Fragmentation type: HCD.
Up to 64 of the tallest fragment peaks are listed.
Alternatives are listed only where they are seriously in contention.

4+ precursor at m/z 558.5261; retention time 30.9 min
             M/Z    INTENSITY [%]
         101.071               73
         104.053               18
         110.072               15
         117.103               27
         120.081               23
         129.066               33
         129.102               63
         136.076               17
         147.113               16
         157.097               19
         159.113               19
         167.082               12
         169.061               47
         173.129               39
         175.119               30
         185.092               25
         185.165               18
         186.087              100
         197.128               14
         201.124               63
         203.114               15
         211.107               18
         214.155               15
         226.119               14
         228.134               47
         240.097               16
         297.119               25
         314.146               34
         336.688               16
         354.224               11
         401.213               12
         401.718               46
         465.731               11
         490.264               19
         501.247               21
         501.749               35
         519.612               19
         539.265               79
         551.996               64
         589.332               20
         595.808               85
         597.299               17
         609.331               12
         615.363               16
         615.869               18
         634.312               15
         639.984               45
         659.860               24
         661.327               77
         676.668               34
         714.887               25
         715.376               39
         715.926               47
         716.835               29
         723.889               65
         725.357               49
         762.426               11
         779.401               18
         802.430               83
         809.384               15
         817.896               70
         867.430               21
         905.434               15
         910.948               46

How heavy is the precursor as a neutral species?
Taking the proton mass 1.00728 off the m/z and then multiplying by 4 gives 2230.075 Da.

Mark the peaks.
| m/z | ion |
|---|---|
| 101.07 | immonium Q |
| 104.05 | immonium M |
| 110.07 | immonium H |
| 120.08 | immonium F |
| 129.10 | int VG-CO |
| 157.10 | int VG |
| 167.08 | int PS-H2O |
| 169.06 | b2-NH3+ |
| 175.12 | y1+ |
| 185.09 | int PS |
| 186.09 | b2+ |
| 226.12 | int QP |
| 297.12 | b3-NH3+ |
| 314.15 | b3+ |
| 336.69 | y5++ |
| 401.21 | y6++ |
| 465.73 | y7++ |
| 501.25 | int QQMI |
| 539.27 | y8++ |
| 595.81 | y9++ |
| 597.30 | b6+ |
| 639.98 | y16+++ |
| 661.33 | y10++ |
| 725.36 | y11++ |
| 809.38 | y13-NH3++ |
| 817.90 | y13++ |
| 867.43 | y14++ |
| 910.95 | y15++ |

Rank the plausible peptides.
1. GQQPSVGQQMIFEEHGFRR - 0.99

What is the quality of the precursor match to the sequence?
Referenced to the computed m/z of 558.5248, the error is +2.3 ppm.

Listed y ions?
y1, y5, y6, y7, y8, y9, y10, y11, y13, y14, y15 and y16.

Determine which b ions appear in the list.
b2, b3 and b6.

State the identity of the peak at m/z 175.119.
Peak m/z 175.119 -> y1+: the last residue (R), charge 1+.